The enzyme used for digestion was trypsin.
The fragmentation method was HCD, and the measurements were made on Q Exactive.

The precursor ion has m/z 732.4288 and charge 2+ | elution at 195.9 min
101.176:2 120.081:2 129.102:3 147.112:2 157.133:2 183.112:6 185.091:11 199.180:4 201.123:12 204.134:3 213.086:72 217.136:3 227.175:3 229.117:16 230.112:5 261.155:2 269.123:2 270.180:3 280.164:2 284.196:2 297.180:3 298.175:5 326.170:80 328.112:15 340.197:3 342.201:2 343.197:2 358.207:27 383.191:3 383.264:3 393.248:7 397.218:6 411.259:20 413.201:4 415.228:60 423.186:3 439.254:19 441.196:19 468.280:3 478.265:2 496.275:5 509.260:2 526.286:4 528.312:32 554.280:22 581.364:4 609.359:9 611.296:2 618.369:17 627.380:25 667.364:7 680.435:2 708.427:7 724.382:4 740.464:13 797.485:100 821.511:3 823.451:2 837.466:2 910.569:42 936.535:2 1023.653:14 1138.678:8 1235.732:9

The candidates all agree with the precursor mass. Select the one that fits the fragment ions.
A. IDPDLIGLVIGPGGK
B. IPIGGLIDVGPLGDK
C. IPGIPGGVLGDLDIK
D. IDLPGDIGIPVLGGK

Option A.

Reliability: confident
Fragment matches:
mz,ion
147.112,y1
204.134,y2
261.155,y3
358.207,y4
415.228,y5
528.312,y6
627.380,y7
740.464,y8
797.485,y9
910.569,y10
1023.653,y11
1138.678,y12
1235.732,y13
618.369,y13 2+
229.117,b2
326.170,b3
441.196,b4
554.280,b5
667.364,b6
724.382,b7
837.466,b8
936.535,b9
129.102,y1-H2O
340.197,y4-H2O
609.359,y13-H2O 2+
423.186,b4-H2O
201.123,a2
298.175,a3
413.201,a4
526.286,a5
185.091,int. DP-CO
199.180,int. LI-CO
213.086,int. DP
227.175,int. LI
269.123,int. GPGG
270.180,int. GLV
284.196,int. LIG
328.112,int. DPD
342.201,int. DLI
383.264,int. IGLV
439.254,int. PDLI
496.275,int. PDLIG